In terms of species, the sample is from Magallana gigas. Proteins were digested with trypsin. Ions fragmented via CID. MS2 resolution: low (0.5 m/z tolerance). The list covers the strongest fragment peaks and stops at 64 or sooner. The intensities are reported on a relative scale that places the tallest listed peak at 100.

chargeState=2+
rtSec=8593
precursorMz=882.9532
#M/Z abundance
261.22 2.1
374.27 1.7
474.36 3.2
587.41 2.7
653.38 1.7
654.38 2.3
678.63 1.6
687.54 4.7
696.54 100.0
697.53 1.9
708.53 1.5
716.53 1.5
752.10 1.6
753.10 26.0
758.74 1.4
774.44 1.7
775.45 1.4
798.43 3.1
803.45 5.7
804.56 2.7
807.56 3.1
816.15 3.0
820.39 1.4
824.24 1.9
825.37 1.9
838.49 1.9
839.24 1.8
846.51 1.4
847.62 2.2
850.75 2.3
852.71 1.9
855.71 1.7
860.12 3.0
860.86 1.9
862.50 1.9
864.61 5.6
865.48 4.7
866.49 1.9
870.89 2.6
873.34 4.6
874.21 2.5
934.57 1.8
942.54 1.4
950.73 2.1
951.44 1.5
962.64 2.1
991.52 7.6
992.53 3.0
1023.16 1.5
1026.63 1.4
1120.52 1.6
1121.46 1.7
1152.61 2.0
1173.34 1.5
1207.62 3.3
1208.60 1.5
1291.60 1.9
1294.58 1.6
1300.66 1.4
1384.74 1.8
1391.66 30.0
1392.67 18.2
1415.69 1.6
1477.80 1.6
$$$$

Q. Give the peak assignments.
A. 474.36 -> y3 +WLR, 587.41 -> y4 +L, 803.45 -> y6 +SE, 991.52 -> y8 +GM, 1207.62 -> y10 +SE, 1391.66 -> y12 +PS, 696.54 -> y12 2+, 753.10 -> y13 2+ +I, 261.22 -> b2 +LF, 962.64 -> b9, 687.54 -> y12-H2O 2+, 804.56 -> y6 isotope, 992.53 -> y8 isotope, 1208.60 -> y10 isotope, 1392.67 -> y12 isotope

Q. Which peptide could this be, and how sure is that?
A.
1) LFIPSSEGMSELWLR: 99%

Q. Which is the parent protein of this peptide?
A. Fermitin family-like protein 2 (CGI_10011808, K1QAR9), residues 464 to 478.